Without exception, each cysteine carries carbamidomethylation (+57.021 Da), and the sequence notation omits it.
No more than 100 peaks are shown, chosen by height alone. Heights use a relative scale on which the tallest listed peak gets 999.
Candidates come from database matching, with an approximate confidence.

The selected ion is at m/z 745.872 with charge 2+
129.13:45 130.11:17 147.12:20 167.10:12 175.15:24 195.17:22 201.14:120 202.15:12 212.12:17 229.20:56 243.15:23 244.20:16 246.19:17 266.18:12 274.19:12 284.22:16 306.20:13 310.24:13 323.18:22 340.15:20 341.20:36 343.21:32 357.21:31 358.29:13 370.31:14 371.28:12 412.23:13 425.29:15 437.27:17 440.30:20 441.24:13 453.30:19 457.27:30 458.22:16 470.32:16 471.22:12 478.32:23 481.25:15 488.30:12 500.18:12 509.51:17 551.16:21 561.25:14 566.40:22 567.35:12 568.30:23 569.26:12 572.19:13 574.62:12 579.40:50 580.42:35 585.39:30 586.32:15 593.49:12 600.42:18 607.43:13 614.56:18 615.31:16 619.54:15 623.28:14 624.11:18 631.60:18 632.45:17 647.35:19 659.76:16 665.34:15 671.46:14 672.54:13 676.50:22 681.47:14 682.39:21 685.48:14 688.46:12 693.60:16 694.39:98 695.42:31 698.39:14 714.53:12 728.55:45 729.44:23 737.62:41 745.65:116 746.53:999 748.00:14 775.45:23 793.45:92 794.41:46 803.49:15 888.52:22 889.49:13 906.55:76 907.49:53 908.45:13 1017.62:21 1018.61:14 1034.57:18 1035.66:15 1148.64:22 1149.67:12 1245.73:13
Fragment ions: y1 +K = 147.12 | y2 +H = 284.22 | y3 +G = 341.20 | y4 +H = 478.32 | y5 +T = 579.40 | y6 +D = 694.39 | y7 +V = 793.45 | y8 +L = 906.55 | y9 +Q = 1034.57 | y10 +N = 1148.64 | y12(2+) +IN = 688.46 | b2 +DI = 229.20 | b3 +N = 343.21 | b4 +N = 457.27 | b5 +Q = 585.39 | b6 +L = 698.39 | y1-H2O = 129.13 | y2-H2O = 266.18 | y7-H2O = 775.45 | y8-H2O = 888.52 | b4-NH3 = 440.30 | b5-NH3 = 568.30 | a2 = 201.14 | y6 13C = 695.42 | y7 13C = 794.41 | y8 13C = 907.49 | y10 13C = 1149.67
Sequence: DINNQLVDTHGHK
Confidence: very high
Also possible: none
Modifications: none | Calculated mass: 1489.7274 Da | Share of listed intensity explained: 31% | Bond coverage: 12 of 12 | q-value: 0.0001 | Neutral mass: 1489.729 Da

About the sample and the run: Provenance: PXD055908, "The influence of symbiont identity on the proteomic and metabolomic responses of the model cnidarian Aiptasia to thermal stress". The sample analysed here came from Exaiptasia diaphana. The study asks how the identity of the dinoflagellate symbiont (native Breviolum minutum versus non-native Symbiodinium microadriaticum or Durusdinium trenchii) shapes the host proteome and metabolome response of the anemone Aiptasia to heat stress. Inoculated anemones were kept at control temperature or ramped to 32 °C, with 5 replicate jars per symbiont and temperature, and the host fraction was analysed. Sample conditions: material: host tissue fraction (symbionts removed). Proteins were proteolysed with trypsin. The measurements used Orbitrap Fusion Lumos as the mass spectrometer and HCD for fragmentation. Fragment tolerance: 0.5 m/z.